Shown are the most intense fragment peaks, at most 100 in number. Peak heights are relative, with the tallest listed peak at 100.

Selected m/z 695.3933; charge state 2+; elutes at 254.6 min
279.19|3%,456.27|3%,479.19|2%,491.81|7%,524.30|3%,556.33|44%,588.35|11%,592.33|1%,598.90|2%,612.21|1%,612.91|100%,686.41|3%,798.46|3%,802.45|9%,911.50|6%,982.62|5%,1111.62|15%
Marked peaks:
* 279.19 = y2
* 479.19 = y4
* 592.33 = y5
* 802.45 = y7
* 588.35 = b4
* 798.46 = b6
* 911.50 = b7
* 982.62 = b8
* 1111.62 = b9
* 686.41 = precursor-H2O^2
Assignment: [+229.1629]-DGSVPLLAEIF
Match confidence: confident, 99%
PTMs: a TMT 6/10/11-plex tag on the N-terminus
Chemical formula: C62[13C]4H105N12[15N]O19
Monoisotopic mass: 1388.7754 Da
Share of listed intensity explained: 27%
Backbone bonds with an ion: 5 of 10
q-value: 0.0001
Termini: one end was not made by the enzyme
Order taken from the database: D1-V4, P5-L6, I10-F11

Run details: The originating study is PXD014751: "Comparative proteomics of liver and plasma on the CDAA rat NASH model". Organism of origin: Rattus norvegicus. The sample: strain: Han Wistar (RjHan:WI); time: 12 weeks on diet; diet: CDAA and CSAA animals mixed in one TMT plex. The protease used was trypsin. MS2 spectra: CID, acquired on Orbitrap Fusion Lumos. The fragment scans are low resolution (about ±0.5 m/z).